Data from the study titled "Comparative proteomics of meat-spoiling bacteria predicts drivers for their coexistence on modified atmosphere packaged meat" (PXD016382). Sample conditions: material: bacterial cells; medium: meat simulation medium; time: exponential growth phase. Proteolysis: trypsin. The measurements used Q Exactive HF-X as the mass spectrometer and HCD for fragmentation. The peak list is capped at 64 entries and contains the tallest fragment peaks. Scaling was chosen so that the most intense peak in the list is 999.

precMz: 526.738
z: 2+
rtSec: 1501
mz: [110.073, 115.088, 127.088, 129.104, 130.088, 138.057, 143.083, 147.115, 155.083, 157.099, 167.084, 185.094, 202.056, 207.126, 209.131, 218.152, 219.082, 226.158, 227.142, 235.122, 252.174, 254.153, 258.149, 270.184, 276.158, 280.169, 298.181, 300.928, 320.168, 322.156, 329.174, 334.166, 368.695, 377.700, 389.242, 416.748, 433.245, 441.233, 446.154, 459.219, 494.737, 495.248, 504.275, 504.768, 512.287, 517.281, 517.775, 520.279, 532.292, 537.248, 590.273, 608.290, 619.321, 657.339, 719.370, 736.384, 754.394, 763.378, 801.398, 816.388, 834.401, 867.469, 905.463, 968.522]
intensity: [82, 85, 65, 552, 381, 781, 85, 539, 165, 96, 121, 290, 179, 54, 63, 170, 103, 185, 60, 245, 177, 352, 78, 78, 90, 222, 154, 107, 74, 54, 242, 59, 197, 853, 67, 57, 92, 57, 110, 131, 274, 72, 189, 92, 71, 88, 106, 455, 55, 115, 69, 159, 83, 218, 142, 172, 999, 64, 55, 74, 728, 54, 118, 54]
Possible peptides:
* AM(ox)DTNDIEK (99%)
Modified residues: oxidation on M2; Elemental formula: C41H69N11O19S; Explained intensity: 28%; Backbone bonds with an ion: 6 of 8; Precursor neutral mass: 1051.461 Da; Order not fixed by the main ion series: A1-M2, T4-N5
Interpreted peaks: {"147.115": "y_1", "276.158": "y_2", "389.242": "y_3", "504.275": "y_4", "719.370": "y_6", "834.401": "y_7", "219.082": "b_2", "129.104": "y_1-H2O", "130.088": "y_1-NH3", "258.149": "y_2-H2O", "816.388": "y_7-H2O", "155.083": "b_2-CH4SO", "494.737": "p-CH4SO^2"}